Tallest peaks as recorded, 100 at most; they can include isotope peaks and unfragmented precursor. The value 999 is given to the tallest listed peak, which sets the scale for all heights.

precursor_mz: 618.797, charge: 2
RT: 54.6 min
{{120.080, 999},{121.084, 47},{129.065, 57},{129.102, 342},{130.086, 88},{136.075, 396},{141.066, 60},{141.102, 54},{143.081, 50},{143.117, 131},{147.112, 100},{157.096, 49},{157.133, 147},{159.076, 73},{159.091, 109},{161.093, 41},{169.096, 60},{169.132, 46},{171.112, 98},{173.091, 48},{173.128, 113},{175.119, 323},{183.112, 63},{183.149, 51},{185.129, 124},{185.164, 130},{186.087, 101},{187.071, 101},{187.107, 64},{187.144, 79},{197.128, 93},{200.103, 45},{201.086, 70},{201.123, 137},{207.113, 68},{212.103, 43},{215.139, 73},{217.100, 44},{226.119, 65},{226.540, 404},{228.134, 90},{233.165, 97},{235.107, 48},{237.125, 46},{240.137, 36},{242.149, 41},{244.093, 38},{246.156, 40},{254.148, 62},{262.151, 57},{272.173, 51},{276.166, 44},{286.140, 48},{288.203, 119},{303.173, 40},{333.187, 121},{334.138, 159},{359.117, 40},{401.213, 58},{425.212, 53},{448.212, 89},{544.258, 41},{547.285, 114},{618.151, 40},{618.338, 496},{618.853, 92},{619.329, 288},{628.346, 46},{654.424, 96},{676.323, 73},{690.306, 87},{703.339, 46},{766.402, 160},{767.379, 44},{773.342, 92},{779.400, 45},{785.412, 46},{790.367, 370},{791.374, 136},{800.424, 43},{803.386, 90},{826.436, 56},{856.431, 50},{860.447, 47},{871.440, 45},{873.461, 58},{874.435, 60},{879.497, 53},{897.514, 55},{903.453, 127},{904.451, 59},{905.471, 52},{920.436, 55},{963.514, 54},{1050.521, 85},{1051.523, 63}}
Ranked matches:
1) ADFLNEVDASR, almost certain
Modified residues: none
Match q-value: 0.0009
Peak annotations: 120.080 [imm F] | 121.084 [imm F M+1] | 159.076 [a2] | 175.119 [y1] | 187.071 [b2] | 262.151 [y2] | 286.140 [internal VDA] | 333.187 [y3] | 334.138 [b3] | 448.212 [y4] | 547.285 [y5] | 676.323 [y6] | 690.306 [b6] | 773.342 [y7-NH3] | 790.367 [y7] | 791.374 [y7 M+1] | 903.453 [y8] | 904.451 [y8 M+1] | 1050.521 [y9] | 1051.523 [y9 M+1]

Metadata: Proteins recovered from the wall material of a royal tomb were analysed by metaproteomics, without prior assumptions, to identify proteins and their taxonomic origins and so reconstruct the materials used in consecration rituals. One wall sample was prepared with short or long SDS-PAGE migration, with or without cysteine-modifying reagents. Sample conditions: material: tomb wall material. Digest: trypsin. Acquisition details: instrument Orbitrap Exploris 480, fragmentation HCD.